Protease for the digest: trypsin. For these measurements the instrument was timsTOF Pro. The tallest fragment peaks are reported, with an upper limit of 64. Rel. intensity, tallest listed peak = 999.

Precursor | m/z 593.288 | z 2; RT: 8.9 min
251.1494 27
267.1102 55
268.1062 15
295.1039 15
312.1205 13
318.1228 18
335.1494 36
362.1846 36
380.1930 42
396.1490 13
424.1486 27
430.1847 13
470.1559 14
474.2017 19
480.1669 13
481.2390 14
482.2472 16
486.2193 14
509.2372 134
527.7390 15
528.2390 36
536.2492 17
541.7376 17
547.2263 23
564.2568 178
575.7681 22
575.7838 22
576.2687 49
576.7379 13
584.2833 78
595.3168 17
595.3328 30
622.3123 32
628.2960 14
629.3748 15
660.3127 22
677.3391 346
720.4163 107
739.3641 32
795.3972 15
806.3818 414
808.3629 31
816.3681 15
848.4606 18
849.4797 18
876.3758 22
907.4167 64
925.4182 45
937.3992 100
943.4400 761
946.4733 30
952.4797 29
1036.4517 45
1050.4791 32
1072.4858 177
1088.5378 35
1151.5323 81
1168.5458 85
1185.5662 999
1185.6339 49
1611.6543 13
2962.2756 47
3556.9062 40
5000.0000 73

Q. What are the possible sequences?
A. {"LEHEITQC(+57.02)R": "confident"}

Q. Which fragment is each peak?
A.
int. EH: 267.1102
y2-NH3: 318.1228
y2: 335.1494
b6 2+: 362.1846
b3: 380.1930
int. EHE: 396.1490
a4: 481.2390
b4: 509.2372
y8-H2O 2+: 527.7390
y8-NH3 2+: 528.2390
y4-NH3: 547.2263
y4: 564.2568
parent-H2O 2+: 584.2833
b5: 622.3123
y5-NH3: 660.3127
y5: 677.3391
y6: 806.3818
y7: 943.4400
y8: 1072.4858
parent: 1185.5662

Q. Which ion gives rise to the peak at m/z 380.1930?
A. The annotation at m/z 380.1930 is b3, which stands for the first 3 residues (LEH), charge 1+.

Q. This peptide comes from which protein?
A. HECT-type E3 ubiquitin transferase (XAT740_LOCUS30380, A0A815FSA6, Adineta ricciae), residues 336 to 344; number of other genes with the same peptide: 13.

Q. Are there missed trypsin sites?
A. Zero.